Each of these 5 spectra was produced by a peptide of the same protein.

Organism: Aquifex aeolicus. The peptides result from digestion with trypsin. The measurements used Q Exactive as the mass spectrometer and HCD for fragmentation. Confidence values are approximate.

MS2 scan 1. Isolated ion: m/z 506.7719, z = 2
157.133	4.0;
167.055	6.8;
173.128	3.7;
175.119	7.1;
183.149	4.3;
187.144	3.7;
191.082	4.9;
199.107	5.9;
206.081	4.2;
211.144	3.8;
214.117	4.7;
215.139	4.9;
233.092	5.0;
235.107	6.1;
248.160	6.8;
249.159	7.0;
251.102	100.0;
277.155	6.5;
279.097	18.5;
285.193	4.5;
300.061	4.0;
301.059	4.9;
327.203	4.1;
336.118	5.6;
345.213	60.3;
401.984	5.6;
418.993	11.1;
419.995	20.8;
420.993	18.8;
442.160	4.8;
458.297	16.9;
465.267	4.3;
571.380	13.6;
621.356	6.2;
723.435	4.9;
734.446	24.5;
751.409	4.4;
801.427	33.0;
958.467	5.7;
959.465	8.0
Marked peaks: 248.160 is y2; 345.213 is y3; 458.297 is y4; 571.380 is y5; 734.446 is y6; 279.097 is b2; 442.160 is b3; 327.203 is y3-H2O; 251.102 is a2; 183.149 is int LP-CO; 199.107 is int PT; 211.144 is int LP; 249.159 is int YL-CO; 277.155 is int YL
ID: DYYLLPTK
Estimated probability: 99%
Other possibilities: none close

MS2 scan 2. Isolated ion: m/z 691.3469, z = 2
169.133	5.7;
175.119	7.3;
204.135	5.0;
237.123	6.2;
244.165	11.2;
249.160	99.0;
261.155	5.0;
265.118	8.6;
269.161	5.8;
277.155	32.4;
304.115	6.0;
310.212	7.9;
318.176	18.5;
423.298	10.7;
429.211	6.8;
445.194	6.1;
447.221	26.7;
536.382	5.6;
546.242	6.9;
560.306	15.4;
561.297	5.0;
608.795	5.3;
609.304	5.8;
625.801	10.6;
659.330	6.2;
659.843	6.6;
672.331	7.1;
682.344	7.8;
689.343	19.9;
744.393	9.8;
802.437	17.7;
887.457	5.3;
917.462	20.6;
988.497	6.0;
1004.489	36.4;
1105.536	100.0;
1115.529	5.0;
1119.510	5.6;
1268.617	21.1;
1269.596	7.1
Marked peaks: 261.155 is y2; 318.176 is y3; 447.221 is y4; 560.306 is y5; 689.343 is y6; 802.437 is y7; 917.462 is y8; 1004.489 is y9; 1105.536 is y10; 1268.617 is y11; 277.155 is b2; 429.211 is y4-H2O; 672.331 is y6-NH3; 625.801 is y11-H2O++; 249.160 is a2; 682.344 is precursor-H2O++; 237.123 is int YT-CO; 265.118 is int YT; 304.115 is int TSD; 445.194 is int SDIE
ID: IYTSDIEIEGNK
Estimated probability: 99%
Other possibilities: none close

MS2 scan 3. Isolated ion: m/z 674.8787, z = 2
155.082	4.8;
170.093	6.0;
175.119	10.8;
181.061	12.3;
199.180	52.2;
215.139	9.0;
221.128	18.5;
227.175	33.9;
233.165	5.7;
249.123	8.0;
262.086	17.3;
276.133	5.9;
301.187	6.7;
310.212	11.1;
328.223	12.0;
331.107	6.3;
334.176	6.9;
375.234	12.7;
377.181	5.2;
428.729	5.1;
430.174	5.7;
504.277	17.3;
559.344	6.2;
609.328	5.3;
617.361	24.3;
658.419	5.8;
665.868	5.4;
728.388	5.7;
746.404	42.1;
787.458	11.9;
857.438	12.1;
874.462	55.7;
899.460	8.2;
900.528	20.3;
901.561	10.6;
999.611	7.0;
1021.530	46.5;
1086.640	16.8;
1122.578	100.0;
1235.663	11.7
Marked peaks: 175.119 is y1; 375.234 is y3; 504.277 is y4; 617.361 is y5; 746.404 is y6; 874.462 is y7; 1021.530 is y8; 1122.578 is y9; 1235.663 is y10; 227.175 is b2; 328.223 is b3; 728.388 is y6-H2O; 857.438 is y7-NH3; 428.729 is y7-H2O++; 609.328 is y10-H2O++; 310.212 is b3-H2O; 199.180 is a2; 665.868 is precursor-H2O++; 215.139 is int LT; 221.128 is int TF-CO; 249.123 is int TF; 276.133 is int FQ; 377.181 is int TFQ
ID: ILTFQEIESLR
Estimated probability: 99%
Other possibilities: none close

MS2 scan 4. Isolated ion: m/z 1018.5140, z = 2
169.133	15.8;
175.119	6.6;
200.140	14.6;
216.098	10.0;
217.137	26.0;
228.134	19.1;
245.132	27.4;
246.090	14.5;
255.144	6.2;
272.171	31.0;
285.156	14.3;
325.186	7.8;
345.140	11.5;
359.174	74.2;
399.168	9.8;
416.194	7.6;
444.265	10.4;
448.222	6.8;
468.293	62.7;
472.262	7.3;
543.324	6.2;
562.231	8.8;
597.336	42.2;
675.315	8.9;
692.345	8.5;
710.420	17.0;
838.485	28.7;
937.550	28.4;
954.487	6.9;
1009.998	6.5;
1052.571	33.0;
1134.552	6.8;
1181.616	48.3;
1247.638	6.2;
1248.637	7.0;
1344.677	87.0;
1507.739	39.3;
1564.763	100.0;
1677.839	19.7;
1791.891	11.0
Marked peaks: 175.119 is y1; 272.171 is y2; 468.293 is y4; 597.336 is y5; 710.420 is y6; 838.485 is y7; 937.550 is y8; 1052.571 is y9; 1181.616 is y10; 1344.677 is y11; 1507.739 is y12; 1564.763 is y13; 1677.839 is y14; 1791.891 is y15; 245.132 is b2; 359.174 is b3; 472.262 is b4; 692.345 is b6; 255.144 is y2-NH3; 675.315 is b6-NH3; 217.137 is a2; 444.265 is a4; 1009.998 is precursor-NH3++; 200.140 is int NL-CO; 228.134 is int NL; 246.090 is int MN; 285.156 is int NLG; 416.194 is int MNLG; 448.222 is int NLGY
ID: IMNLGYYEDVQIEPVPR
Estimated probability: 99%
Other possibilities: none close

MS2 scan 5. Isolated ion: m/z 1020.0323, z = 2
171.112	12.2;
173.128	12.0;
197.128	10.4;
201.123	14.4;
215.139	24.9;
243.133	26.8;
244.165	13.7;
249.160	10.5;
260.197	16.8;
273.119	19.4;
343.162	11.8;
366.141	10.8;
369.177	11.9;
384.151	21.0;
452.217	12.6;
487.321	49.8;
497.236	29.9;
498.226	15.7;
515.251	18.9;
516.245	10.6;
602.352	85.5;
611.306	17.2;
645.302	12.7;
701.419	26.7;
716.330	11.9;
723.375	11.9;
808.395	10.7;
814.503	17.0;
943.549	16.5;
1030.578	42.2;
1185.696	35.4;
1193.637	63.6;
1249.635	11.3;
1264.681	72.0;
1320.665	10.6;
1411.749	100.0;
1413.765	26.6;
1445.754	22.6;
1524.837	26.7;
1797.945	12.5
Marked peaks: 260.197 is y2; 487.321 is y4; 602.352 is y5; 701.419 is y6; 814.503 is y7; 943.549 is y8; 1030.578 is y9; 1193.637 is y10; 1264.681 is y11; 1411.749 is y12; 1524.837 is y13; 243.133 is b2; 515.251 is b5; 497.236 is b5-H2O; 498.226 is b5-NH3; 611.306 is b6-NH3; 1320.665 is b12-H2O; 215.139 is a2; 273.119 is int GNT; 343.162 is int DNI
ID: IEGNTLFAYSELVDNILK
Estimated probability: 90%
Other possibilities: none close

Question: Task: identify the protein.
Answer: Outer membrane protein assembly factor BamA (omp, O67326).

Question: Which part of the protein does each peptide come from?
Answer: ILTFQEIESLR (153-163), IYTSDIEIEGNK (203-214), IEGNTLFAYSELVDNILK (297-314), IMNLGYYEDVQIEPVPR (416-432), DYYLLPTK (589-596).

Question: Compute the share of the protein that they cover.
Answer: Sequence coverage is 8% (66 of 778 residues).